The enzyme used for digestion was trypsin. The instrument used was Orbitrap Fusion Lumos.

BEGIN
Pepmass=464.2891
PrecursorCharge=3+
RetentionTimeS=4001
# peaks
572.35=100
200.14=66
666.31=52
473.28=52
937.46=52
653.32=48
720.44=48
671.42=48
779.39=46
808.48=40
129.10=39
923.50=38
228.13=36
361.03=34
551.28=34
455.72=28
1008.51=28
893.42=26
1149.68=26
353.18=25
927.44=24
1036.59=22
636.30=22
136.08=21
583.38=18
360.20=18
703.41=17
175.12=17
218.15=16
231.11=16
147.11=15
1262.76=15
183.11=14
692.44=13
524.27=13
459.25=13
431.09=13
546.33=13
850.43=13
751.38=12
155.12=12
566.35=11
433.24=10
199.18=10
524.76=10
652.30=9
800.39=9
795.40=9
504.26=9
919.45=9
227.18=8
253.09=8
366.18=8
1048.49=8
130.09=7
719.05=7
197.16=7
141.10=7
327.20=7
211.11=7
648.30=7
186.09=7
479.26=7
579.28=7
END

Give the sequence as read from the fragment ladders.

The uncharged mass of the precursor at m/z 464.2891 (3+) is 1389.845 Da.

Starting from water plus a proton (19.018), the y series reads from the C-terminus:
y1 175.12: +156.10 = R
y3 360.20: +185.08 = a gap that could be A + N, or G + Q
y4 473.28: +113.08 = L/I
y5 572.35: +99.07 = V
y6 671.42: +99.07 = V
y7 808.48: +137.06 = H
y8 923.50: +115.02 = D
y9 1036.59: +113.09 = L/I
y10 1149.68: +113.09 = L/I
y11 1262.76: +113.08 = L/I
Delta (MH+ - last y): 128.09 = K

For the b series, read from the N-terminus and start from a proton (1.007):
b? 583.38: +582.37 = a stretch that the mass alone does not identify
b? 720.44: +137.06 = H

Combined: KLLLDHVVL<gap 185.08>R. These steps give only the mass of each gap. Read L as L or I.

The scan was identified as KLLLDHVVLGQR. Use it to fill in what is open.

185.08 Da is GQ, whose residues add up to 185.080.
Whole peptide: calculated 1389.846 Da, measured 1389.845.

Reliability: 99%
Fragment annotation: 175.12: y1, 360.20: y3, 366.18: int(LDH), 473.28: y4, 479.26: int(LLDH), 566.35: b5-NH3, 572.35: y5, 583.38: b5, 671.42: y6, 703.41: b6-NH3, 720.44: b6, 808.48: y7, 923.50: y8, 1036.59: y9, 1149.68: y10, 1262.76: y11